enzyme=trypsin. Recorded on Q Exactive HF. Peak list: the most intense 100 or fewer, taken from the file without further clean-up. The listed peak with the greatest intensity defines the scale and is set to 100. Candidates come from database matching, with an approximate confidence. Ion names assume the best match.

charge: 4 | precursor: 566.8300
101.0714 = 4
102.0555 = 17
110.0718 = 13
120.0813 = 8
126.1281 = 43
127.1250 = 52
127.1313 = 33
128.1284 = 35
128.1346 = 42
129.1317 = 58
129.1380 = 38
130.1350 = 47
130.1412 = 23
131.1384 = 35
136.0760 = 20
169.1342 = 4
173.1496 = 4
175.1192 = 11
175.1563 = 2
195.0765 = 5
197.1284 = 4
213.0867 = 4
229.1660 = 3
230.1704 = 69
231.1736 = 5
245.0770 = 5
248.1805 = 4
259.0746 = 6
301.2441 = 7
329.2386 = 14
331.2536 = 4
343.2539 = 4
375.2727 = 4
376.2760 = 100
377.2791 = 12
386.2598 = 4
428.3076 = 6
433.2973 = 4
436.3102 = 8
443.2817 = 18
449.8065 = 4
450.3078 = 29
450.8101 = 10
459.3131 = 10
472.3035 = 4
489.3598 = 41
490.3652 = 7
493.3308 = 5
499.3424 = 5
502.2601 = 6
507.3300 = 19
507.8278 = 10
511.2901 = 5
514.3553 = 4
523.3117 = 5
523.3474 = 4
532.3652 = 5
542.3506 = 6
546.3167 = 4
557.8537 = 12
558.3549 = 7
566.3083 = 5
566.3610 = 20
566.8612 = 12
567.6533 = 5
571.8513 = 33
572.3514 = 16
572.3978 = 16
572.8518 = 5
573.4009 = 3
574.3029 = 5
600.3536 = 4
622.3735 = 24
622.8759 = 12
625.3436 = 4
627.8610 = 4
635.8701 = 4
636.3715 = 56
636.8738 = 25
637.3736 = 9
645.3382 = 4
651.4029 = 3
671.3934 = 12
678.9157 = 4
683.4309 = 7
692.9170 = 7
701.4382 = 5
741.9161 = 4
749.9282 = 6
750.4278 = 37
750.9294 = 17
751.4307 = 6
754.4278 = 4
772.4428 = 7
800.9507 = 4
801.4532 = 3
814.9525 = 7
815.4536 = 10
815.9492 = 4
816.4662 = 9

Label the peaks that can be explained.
[(102.0555, "immonium E"), (126.1281, "reporter ion"), (127.1250, "reporter ion"), (127.1313, "reporter ion"), (128.1284, "reporter ion"), (128.1346, "reporter ion"), (129.1317, "reporter ion"), (129.1380, "reporter ion"), (130.1350, "reporter ion"), (130.1412, "reporter ion"), (131.1384, "reporter ion"), (230.1704, "tag ion"), (231.1736, "tag ion isotope"), (245.0770, "int. DE"), (301.2441, "a1"), (329.2386, "b1"), (376.2760, "y1"), (377.2791, "y1 isotope"), (443.2817, "b2"), (450.3078, "b4 2+"), (450.8101, "b4 2+ isotope"), (489.3598, "y2"), (490.3652, "y2 isotope"), (507.3300, "b5 2+"), (507.8278, "b5 2+ isotope"), (514.3553, "a3"), (542.3506, "b3"), (571.8513, "b6 2+"), (572.3514, "b6 2+ isotope"), (572.3978, "y3-CH4SO"), (572.8518, "b6 2+ 2nd isotope"), (573.4009, "y3-CH4SO isotope"), (627.8610, "b7-NH3 2+"), (636.3715, "b7 2+"), (636.8738, "b7 2+ isotope"), (637.3736, "b7 2+ 2nd isotope"), (692.9170, "b8 2+"), (701.4382, "y4-CH4SO"), (741.9161, "b9-NH3 2+"), (750.4278, "b9 2+"), (750.9294, "b9 2+ isotope"), (751.4307, "b9 2+ 2nd isotope"), (814.9525, "b10 2+"), (815.4536, "b10 2+ isotope"), (815.9492, "b10 2+ 2nd isotope"), (816.4662, "y5-CH4SO")]

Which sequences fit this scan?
{"(+229.16)-VNVK(+229.16)NEEIDEM(+15.99)IK(+229.16)": 0.90}

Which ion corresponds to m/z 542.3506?
m/z 542.3506 is b3: the first 3 residues (VNV), charge 1+.

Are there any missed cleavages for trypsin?
Missed cleavage count: 1; located after K4.

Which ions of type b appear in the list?
b1, b2, b3, b4, b5, b6, b7, b8, b9 and b10.

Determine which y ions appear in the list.
y1 and y2.